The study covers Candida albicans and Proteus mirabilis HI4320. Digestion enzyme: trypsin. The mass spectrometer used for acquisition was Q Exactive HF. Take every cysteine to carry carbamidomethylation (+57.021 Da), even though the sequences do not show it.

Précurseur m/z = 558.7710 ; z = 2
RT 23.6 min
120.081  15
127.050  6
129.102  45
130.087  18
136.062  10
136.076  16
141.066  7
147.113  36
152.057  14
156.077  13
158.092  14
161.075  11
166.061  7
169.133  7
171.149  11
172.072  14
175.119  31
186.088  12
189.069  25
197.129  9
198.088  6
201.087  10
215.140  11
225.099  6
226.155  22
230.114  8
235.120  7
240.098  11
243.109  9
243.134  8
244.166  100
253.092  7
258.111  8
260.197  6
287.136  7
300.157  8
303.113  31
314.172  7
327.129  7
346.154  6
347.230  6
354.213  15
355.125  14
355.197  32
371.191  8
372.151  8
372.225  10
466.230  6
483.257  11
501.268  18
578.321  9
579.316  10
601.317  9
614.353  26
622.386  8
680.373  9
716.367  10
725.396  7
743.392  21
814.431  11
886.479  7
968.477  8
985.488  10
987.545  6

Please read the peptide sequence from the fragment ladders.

The precursor, m/z 558.7710 with charge state 2+, has neutral mass 1115.527 Da.

Stepping through the y ions from the C-terminus, beginning from water plus a proton (19.018):
y1 147.113: +128.095 = K
y2 244.166: +97.053 = P
y3 372.225: +128.059 = Q
y4 501.268: +129.043 = E
y5 614.353: +113.085 = L/I
y6 743.392: +129.039 = E
y7 814.431: +71.039 = A
y9 985.488: +171.057 = a gap that may be G + N (this step gives no order)
Remainder from the last y ion to MH+: 131.05 = M

b series (read from the N-terminus; start 1.007, a proton):
b2 189.069: +188.062 = a gap that may be G + M, or S + T (this step gives no order)
b3 303.113: +114.044 = N

b 189.069 plus y 985.488 differs from the neutral mass plus two protons by 57.02 = G

The match is the peptide MGNAEIEQPK. Its calculated mass is 1115.528 Da. The ladders do not distinguish L from I.

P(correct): 99%
Assigned peaks: y1-H2O = 129.102, y1-NH3 = 130.087, y1 = 147.113, int. NA-CO = 158.092, a2 = 161.075, int. GN = 172.072, int. NA = 186.088, b2 = 189.069, int. AE = 201.087, int. EI-CO = 215.140, y2-H2O = 226.155, int. EQ-CO = 230.114, int. EQ-H2O = 240.098, int. GNA = 243.109, int. EI = 243.134, y2 = 244.166, int. EQ = 258.111, b3 = 303.113, int. AEI = 314.172, y3-H2O = 354.213, y3-NH3 = 355.197, int. IEQ = 371.191, int. GNAE = 372.151, y3 = 372.225, y4-H2O = 483.257, y4 = 501.268, y5 = 614.353, y6 = 743.392, y7 = 814.431, y9-NH3 = 968.477, y9 = 985.488